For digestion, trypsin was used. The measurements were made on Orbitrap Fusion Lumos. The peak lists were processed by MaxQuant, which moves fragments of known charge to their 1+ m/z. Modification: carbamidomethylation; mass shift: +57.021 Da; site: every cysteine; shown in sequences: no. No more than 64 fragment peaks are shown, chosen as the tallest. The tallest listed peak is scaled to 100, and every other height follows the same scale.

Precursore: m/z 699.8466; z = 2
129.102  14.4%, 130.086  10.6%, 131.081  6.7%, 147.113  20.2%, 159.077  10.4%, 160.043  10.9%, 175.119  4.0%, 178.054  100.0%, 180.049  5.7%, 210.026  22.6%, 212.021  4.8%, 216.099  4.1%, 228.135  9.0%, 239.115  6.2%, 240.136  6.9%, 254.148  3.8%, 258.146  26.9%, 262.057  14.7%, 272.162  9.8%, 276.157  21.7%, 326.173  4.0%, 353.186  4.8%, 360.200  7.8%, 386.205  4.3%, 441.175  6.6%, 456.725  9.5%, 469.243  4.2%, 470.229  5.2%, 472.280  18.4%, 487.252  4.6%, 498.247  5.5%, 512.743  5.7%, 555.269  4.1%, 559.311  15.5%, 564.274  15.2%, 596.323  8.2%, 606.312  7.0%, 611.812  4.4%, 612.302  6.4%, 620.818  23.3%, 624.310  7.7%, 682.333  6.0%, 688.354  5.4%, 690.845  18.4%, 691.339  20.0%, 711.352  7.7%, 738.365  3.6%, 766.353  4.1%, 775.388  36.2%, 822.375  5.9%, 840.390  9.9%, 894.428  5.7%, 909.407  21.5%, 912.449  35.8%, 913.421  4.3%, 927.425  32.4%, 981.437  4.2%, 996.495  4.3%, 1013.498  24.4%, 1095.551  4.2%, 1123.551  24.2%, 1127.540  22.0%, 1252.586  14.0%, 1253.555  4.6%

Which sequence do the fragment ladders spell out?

Precursor (2+) at m/z 699.8466: neutral mass 1397.679 Da.

y ladder from the C-terminus, baseline water + proton = 19.018:
y1 147.113: +128.095 = K
y2 276.157: +129.044 = E
y4 472.280: +196.123 = tentatively P + V, order unknown
y5 559.311: +87.031 = S
y6 688.354: +129.043 = E
y7 775.388: +87.034 = S
y8 912.449: +137.061 = H
y9 1013.498: +101.049 = T
y10 1127.540: +114.042 = N
How far from the last y ion to MH+? 271.15 = tentatively D + R, order unknown

Here is the b series, read from the N-terminus and starting from a proton (1.007):
b2 159.077: +158.070 = tentatively A + S, or G + T, order unknown
b3 272.162: +113.085 = L/I
b4 386.205: +114.043 = N
b5 487.252: +101.047 = T
b6 624.310: +137.058 = H
b7 711.352: +87.042 = S
b8 840.390: +129.038 = E
b9 927.425: +87.035 = S
b11 1123.551: +196.126 = tentatively P + V, order unknown
b12 1252.586: +129.035 = E
From the final b ion to the whole peptide (MH+ minus water): 128.09 = K

Combined: <158.070>LNTHSES<196.126>EK. These steps give only the mass of each gap. Each L may be isoleucine.

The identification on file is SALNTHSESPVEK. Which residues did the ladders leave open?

- SA: calculated 158.069, observed 158.070
- PV: calculated 196.121, observed 196.126
Whole peptide: calculated 1397.679 Da, measured 1397.679.

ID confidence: 99%
Fragment annotation:
129.102 y1-H2O+
130.086 y1-NH3+
131.081 a2+
147.113 y1+
159.077 b2+
216.099 int(NT)
228.135 int(LN)
239.115 int(TH)
254.148 b3-H2O+
258.146 y2-H2O+
272.162 b3+
276.157 y2+
326.173 int(PVE)
386.205 b4+
441.175 int(HSES)
456.725 y8++
469.243 b5-H2O+
470.229 b5-NH3+
472.280 y4+
487.252 b5+
498.247 y9-H2O++
512.743 b10++
555.269 y10-H2O++
559.311 y5+
564.274 y10++
596.323 a6+
611.812 y11-H2O++
612.302 y11-NH3++
620.818 y11++
624.310 b6+
688.354 y6+
690.845 parent-H2O++
691.339 parent-NH3++
711.352 b7+
775.388 y7+
822.375 b8-H2O+
840.390 b8+
894.428 y8-H2O+
909.407 b9-H2O+
912.449 y8+
927.425 b9+
1013.498 y9+
1095.551 a11+
1123.551 b11+
1127.540 y10+
1252.586 b12+